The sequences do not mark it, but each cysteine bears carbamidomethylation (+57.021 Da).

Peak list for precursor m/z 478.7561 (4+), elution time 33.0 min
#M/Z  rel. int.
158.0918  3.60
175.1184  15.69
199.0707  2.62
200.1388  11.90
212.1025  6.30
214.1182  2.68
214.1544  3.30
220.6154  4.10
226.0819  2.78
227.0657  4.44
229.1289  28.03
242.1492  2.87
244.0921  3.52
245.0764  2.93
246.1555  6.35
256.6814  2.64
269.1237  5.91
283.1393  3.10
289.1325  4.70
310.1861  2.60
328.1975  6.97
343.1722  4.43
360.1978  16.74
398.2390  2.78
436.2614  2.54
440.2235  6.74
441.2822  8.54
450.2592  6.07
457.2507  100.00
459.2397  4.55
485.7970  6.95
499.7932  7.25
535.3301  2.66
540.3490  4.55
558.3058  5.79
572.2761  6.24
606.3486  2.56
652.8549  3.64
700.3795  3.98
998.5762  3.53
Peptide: AKQIVCKAVVNEDPNAR
Chance of being right: 0.99
Next best: none close
Share of listed intensity explained: 89% | Bonds covered: 13 of 16 | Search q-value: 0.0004 | Neutral mass: 1910.995 Da
Fragment annotation: 158.0918 = y1-NH3 | 175.1184 = y1 | 200.1388 = b2 | 212.1025 = internal PN | 214.1182 = internal VN | 214.1544 = internal QI-CO | 220.6154 = y4-NH3++ | 226.0819 = internal NE-H2O | 227.0657 = internal ED-H2O | 229.1289 = y4++ | 242.1492 = internal QI | 244.0921 = internal NE | 245.0764 = internal ED | 246.1555 = y2 | 283.1393 = internal PNA | 289.1325 = internal CK | 310.1861 = b3-H2O | 328.1975 = b3 | 343.1722 = y3-NH3 | 360.1978 = y3 | 440.2235 = y4-NH3 | 441.2822 = b4 | 450.2592 = b8++ | 457.2507 = y4 | 459.2397 = internal VCKA | 499.7932 = b9++ | 540.3490 = b5 | 572.2761 = y5 | 606.3486 = b11++ | 700.3795 = b6 | 998.5762 = b9

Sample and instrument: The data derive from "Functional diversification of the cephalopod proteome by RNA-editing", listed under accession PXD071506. The study covers Homo sapiens and Doryteuthis pealeii. enzyme=trypsin. Fragmentation: HCD; instrument: Orbitrap Exploris 480.